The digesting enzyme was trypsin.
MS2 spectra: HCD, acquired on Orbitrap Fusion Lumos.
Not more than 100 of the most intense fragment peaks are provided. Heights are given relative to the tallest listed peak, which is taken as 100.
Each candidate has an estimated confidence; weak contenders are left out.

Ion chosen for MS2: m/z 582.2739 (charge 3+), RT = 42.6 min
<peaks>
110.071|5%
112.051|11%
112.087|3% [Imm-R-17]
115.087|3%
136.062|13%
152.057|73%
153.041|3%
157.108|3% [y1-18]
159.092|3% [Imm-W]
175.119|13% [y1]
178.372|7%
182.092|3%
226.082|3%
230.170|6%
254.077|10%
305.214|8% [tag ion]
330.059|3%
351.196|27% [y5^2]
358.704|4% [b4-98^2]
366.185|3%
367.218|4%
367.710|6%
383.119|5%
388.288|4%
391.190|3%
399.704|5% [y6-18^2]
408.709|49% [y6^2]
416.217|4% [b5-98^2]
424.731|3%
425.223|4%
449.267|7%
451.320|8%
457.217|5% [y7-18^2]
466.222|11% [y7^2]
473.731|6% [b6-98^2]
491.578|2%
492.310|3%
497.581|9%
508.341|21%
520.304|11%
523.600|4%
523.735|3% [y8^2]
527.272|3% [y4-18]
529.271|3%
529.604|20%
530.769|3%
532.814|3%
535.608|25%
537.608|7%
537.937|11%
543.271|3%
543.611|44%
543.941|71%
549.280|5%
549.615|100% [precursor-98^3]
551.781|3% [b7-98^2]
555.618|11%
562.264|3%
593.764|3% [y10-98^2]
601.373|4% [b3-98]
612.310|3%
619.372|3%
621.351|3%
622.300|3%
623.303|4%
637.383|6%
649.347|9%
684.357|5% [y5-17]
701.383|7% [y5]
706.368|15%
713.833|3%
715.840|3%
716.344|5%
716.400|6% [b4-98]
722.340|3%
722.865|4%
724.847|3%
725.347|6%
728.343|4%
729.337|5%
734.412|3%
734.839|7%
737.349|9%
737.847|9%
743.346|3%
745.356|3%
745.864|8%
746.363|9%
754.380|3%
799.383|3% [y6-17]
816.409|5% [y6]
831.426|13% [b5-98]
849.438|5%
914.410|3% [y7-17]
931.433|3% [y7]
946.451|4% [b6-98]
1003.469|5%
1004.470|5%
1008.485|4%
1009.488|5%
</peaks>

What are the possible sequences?
1) [+304.2071]-RGT[+79.9663]DDDRPSWR, 99%